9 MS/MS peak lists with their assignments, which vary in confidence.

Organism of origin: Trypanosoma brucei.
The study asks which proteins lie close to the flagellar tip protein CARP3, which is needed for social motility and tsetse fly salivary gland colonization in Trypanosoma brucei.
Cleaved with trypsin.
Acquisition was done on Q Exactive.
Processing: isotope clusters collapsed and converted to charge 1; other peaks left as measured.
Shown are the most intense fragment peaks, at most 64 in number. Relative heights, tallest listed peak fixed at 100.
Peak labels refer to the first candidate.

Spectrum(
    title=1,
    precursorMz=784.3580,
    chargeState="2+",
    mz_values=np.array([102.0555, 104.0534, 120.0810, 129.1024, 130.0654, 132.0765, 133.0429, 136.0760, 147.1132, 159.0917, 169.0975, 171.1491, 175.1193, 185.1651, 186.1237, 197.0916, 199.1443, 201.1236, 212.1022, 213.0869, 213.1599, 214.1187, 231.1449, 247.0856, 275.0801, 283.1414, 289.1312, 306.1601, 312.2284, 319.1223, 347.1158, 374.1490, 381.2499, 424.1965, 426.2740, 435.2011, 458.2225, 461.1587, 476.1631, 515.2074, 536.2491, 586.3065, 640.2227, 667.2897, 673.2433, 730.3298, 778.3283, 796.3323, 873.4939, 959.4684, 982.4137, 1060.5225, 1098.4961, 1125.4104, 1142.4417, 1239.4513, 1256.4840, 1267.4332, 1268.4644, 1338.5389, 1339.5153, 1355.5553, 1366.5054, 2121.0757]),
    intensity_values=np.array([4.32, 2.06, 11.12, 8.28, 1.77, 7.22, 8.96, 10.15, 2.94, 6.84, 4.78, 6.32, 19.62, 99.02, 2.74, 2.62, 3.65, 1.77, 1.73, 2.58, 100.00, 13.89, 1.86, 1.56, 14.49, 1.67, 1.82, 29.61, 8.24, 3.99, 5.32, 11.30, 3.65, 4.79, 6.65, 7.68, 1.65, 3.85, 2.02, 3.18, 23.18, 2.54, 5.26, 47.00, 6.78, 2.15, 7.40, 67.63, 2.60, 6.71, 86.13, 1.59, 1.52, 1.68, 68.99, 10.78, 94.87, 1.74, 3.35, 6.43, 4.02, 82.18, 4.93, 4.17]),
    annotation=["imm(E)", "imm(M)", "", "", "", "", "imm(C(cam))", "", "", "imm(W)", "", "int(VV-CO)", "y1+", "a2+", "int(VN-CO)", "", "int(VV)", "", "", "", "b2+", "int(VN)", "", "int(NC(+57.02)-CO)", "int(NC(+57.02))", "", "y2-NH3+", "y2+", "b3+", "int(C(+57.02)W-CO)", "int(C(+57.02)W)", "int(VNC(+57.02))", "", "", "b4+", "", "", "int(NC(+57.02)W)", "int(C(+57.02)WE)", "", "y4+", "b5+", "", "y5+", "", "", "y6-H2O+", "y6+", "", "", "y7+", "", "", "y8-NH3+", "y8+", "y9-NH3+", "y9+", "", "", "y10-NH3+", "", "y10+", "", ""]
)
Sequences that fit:
1. IVVNC(+57.02)WEMSE(+14.02)MR | 55%
2. none of these | 45%

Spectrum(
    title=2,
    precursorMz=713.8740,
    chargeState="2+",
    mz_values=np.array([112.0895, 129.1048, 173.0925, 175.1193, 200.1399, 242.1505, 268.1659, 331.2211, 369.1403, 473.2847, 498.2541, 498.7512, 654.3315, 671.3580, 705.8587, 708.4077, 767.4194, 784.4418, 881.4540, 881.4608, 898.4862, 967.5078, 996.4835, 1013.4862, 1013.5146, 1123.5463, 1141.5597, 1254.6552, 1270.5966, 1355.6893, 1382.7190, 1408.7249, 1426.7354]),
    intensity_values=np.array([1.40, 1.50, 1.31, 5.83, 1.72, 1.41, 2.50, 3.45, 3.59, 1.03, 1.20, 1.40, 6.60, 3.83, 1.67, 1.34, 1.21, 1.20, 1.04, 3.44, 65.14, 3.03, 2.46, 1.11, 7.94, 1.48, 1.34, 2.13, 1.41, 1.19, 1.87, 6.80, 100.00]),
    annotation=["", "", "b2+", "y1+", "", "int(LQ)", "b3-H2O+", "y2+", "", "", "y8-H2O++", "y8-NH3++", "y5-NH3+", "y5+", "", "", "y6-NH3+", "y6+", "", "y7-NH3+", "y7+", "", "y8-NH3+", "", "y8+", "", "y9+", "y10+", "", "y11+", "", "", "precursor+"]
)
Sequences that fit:
1. ATLQN(+0.98)NLPNERR | 99%
Species: Trypanosoma brucei

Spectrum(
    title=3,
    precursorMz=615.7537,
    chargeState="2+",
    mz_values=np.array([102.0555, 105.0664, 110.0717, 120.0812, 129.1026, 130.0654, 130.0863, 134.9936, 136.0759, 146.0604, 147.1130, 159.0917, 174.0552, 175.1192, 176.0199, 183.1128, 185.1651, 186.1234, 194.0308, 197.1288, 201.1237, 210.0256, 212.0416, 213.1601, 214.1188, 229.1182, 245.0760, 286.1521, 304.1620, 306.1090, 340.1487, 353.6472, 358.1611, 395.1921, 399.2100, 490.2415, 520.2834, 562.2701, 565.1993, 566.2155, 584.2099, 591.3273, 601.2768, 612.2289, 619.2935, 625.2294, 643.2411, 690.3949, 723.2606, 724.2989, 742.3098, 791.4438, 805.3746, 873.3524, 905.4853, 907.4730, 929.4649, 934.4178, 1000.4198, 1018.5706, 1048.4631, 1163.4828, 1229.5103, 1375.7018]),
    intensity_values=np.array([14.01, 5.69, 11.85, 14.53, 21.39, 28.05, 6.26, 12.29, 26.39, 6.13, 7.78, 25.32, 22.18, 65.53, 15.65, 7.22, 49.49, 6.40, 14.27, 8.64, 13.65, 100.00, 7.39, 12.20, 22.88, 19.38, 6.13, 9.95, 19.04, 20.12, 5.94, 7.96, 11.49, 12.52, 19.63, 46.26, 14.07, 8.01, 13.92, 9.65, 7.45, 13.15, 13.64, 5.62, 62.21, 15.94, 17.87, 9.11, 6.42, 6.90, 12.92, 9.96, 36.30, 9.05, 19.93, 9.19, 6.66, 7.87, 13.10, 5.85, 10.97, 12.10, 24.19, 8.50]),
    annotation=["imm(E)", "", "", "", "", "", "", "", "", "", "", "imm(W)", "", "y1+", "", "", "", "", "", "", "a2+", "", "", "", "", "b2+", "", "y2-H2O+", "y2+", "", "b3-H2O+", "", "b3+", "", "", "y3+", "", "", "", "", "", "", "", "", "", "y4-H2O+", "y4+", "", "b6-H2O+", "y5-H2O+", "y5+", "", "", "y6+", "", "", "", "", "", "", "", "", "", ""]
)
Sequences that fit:
1. LDEMVEWER with an aluminium ion in place of three protons (+23.958 Da) (unlocalised) | 90%
Species: Trypanosoma brucei

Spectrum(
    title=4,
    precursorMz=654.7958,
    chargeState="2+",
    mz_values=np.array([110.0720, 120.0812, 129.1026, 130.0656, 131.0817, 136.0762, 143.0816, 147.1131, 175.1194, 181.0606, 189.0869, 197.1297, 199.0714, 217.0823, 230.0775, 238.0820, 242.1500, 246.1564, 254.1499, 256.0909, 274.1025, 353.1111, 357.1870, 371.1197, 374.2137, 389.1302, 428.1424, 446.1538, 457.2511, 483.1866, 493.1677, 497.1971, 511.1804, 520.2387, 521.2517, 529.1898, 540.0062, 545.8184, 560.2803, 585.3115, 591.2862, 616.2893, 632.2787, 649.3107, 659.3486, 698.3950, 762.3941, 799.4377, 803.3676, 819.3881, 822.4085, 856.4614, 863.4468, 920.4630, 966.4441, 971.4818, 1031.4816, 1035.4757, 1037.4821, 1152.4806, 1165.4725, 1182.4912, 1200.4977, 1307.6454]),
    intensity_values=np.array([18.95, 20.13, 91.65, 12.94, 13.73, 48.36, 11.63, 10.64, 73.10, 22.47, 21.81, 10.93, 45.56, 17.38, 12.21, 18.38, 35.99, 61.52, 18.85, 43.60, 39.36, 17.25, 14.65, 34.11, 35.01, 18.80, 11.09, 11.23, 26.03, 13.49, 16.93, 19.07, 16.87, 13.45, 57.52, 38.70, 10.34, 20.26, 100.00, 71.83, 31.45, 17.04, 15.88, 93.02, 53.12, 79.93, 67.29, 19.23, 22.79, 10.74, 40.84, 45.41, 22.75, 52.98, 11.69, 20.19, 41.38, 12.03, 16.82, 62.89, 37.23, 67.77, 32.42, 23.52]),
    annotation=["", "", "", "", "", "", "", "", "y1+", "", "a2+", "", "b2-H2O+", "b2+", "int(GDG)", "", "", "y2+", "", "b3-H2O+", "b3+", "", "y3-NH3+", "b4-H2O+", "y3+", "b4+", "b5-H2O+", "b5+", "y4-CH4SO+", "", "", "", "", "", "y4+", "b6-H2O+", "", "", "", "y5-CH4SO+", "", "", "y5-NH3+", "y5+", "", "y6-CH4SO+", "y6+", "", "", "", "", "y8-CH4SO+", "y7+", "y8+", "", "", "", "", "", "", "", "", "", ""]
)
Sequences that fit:
1. (+27.99)-STGDGTLQM(+15.99)QAR | 85%
2. none of these | 15%
Species: Trypanosoma brucei

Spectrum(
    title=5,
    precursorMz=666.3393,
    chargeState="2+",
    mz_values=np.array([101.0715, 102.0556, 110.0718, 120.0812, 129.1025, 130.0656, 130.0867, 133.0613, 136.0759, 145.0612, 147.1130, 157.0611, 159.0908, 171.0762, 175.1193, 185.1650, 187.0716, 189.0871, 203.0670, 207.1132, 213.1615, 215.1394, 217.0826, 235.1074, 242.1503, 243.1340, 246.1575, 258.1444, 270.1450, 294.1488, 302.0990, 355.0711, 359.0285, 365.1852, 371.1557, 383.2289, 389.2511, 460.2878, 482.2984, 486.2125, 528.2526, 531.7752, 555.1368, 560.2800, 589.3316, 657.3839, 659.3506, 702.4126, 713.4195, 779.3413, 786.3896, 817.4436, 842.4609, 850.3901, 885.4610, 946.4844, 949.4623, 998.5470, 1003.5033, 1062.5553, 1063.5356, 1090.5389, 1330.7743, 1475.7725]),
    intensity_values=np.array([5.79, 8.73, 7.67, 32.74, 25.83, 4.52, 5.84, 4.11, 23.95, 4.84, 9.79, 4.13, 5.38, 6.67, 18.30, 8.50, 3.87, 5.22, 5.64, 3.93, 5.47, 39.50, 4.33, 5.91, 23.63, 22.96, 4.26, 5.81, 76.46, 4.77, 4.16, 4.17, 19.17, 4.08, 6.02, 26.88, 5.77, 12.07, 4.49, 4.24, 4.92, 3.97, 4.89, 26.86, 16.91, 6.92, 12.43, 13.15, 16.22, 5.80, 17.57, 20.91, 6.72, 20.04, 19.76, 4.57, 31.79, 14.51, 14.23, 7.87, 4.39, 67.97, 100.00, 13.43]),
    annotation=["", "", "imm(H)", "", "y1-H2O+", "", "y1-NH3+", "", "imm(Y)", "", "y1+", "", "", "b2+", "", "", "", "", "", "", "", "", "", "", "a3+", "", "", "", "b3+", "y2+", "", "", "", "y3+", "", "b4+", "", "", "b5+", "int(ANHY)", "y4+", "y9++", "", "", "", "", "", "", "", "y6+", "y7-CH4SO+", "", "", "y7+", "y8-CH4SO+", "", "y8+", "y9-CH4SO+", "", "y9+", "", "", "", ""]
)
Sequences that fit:
1. (+27.99)-AAVIVANHYAM(+15.99)K | 85%
2. none of these | 15%
Species: Trypanosoma brucei

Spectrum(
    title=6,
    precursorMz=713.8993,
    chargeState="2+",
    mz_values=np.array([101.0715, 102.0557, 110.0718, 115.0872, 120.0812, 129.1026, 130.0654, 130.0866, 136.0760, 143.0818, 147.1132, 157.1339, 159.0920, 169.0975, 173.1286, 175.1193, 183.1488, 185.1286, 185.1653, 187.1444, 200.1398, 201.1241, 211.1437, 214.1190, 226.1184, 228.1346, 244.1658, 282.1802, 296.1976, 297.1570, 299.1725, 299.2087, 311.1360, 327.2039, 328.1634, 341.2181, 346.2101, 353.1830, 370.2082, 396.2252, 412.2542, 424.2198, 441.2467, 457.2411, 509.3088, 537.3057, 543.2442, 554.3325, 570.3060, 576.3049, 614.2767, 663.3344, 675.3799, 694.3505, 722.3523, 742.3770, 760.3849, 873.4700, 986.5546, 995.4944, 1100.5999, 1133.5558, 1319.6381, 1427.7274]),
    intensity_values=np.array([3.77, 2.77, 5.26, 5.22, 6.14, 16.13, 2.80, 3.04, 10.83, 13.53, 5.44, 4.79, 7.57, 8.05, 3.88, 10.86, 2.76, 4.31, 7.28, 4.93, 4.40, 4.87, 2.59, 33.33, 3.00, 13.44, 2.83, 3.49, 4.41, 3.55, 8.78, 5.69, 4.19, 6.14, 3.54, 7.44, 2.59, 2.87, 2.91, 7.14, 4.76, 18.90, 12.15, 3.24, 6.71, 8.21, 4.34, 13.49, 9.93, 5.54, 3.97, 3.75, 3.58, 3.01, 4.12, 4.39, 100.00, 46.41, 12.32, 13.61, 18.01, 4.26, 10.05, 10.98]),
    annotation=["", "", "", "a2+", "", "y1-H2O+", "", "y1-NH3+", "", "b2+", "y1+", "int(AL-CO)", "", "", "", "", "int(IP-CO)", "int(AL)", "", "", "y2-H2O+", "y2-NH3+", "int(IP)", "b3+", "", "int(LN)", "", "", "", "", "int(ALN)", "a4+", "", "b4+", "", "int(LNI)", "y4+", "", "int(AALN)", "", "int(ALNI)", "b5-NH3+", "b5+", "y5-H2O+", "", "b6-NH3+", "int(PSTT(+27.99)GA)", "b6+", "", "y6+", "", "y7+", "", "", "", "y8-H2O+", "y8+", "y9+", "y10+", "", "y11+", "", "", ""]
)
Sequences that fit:
1. AAALNIIPSTT(+27.99)GAAK | 70%
2. AAALNIIPST(+27.99)TGAAK | 15%
3. none of these | 15%
Species: Trypanosoma brucei

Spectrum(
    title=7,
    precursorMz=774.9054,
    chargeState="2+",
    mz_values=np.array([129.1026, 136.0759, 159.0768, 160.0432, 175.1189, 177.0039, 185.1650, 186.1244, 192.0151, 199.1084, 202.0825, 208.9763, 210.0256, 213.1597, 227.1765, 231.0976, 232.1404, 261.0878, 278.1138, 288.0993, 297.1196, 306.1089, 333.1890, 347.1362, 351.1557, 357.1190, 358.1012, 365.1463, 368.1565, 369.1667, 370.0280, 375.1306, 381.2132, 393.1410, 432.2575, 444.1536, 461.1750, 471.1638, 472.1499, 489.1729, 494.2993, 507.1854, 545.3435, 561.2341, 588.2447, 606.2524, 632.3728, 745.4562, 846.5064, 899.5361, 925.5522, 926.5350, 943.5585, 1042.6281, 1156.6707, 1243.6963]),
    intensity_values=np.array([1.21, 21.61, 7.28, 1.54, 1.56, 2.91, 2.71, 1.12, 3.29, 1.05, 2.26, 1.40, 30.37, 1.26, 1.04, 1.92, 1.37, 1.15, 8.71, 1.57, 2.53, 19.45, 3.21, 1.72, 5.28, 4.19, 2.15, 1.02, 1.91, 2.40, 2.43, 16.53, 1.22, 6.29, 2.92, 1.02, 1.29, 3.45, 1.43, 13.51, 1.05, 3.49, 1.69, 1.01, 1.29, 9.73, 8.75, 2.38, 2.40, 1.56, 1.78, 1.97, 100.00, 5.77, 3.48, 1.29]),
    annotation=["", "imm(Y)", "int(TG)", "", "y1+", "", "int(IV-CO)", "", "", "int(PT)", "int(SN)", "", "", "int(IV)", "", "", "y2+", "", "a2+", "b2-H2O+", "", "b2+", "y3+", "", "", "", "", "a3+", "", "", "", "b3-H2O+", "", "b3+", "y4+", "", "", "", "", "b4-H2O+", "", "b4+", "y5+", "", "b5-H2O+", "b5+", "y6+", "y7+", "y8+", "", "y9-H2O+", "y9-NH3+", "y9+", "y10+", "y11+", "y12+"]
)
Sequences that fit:
1. (+27.99)-NYSNVPTISIVTGR | 85%
2. none of these | 15%
Species: Trypanosoma brucei

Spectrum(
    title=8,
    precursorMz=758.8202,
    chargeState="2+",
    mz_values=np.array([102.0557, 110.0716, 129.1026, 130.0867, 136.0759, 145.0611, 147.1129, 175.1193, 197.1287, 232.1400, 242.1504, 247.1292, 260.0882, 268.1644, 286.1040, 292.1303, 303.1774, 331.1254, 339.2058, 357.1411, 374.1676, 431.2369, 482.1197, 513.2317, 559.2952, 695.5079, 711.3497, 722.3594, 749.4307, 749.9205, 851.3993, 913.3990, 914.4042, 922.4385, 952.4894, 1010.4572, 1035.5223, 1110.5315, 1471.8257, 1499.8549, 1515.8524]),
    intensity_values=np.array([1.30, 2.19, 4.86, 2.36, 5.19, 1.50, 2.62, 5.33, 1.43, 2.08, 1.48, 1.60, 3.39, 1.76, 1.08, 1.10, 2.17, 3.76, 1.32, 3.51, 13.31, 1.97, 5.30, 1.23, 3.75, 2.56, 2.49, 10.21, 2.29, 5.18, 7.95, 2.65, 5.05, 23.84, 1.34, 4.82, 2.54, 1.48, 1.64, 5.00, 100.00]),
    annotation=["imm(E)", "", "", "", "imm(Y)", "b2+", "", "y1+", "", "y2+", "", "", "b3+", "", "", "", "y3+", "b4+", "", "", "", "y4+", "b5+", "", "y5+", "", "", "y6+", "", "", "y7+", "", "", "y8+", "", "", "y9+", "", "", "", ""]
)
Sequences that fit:
1. SGDAC(+47.98)IAEYQQAGR | 90%
Species: Escherichia coli

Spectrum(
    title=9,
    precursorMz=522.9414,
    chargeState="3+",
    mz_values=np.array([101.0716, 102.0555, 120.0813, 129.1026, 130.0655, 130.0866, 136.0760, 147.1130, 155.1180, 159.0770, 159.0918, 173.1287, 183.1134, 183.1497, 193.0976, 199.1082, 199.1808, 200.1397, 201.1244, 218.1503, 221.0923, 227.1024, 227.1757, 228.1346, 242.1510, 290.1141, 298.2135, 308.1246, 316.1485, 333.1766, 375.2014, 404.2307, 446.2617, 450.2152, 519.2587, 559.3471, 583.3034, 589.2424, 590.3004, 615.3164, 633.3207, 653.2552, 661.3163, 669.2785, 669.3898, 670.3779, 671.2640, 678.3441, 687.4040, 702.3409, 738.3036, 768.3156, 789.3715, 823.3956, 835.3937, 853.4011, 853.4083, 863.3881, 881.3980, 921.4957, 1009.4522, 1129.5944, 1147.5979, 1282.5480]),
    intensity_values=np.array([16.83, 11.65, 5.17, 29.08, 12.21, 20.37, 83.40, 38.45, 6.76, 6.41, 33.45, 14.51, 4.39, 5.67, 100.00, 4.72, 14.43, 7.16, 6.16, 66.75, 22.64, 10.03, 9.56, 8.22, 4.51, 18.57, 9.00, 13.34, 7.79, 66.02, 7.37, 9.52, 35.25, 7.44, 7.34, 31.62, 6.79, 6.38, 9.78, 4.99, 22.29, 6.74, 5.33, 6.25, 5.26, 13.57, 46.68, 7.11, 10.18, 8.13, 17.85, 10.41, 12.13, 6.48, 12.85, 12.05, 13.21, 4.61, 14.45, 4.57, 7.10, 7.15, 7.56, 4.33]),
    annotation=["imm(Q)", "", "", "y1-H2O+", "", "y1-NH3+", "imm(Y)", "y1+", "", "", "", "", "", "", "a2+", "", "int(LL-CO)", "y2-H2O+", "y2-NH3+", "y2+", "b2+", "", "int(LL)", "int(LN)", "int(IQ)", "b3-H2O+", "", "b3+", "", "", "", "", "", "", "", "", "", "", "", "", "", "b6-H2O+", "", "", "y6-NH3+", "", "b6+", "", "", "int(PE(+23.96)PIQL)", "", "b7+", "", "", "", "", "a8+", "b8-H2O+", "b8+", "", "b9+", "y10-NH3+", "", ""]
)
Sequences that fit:
1. GYSLPEPIQLLNAK and an aluminium ion in place of three protons (+23.958 Da), position not fixed by the fragments | 90%
Species: Escherichia coli